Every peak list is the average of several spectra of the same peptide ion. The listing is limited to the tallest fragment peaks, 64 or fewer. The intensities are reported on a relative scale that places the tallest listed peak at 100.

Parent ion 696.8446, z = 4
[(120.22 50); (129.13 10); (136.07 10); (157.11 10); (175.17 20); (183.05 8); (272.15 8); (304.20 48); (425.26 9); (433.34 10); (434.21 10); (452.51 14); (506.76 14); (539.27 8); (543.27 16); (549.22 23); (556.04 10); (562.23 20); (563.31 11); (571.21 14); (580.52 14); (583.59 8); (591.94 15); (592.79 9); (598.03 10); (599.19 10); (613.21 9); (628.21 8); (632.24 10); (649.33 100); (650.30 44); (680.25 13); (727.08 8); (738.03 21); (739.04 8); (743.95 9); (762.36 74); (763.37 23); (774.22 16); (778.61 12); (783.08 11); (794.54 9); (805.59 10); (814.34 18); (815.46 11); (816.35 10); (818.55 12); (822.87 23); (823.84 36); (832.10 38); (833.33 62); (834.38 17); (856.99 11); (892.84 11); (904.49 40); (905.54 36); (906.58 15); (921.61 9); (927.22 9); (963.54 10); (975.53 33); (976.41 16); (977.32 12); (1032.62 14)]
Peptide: KRSAPTT(+79.97)PIKDGAASTFAAALSEEER
Confidence in the match: 50%
Competing matches: KRS(+79.97)APTTPIKDGAASTFAAALSEEER (30%); KRSAPT(+79.97)TPIKDGAASTFAAALSEEER (15%)
Peak labels (best match):
649.33: y5
762.36: y6
833.33: y7
120.22: F immonium
304.20: y2
650.30: y5+i
904.49: y8
832.10: b16²⁺
975.53: y9
763.37: y6+i
738.03: b14²⁺
562.23: y4
175.17: y1
834.38: y7+i
976.41: y9+i
1032.62: b9
783.08: b16-H3PO4²⁺
433.34: y3
157.11: y1-H2O
425.26: b4-H2O
727.08: y14²⁺

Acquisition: The sample originates from Zea mays. The fragmentation method was HCD. The fragment scans are low resolution (about ±0.5 m/z).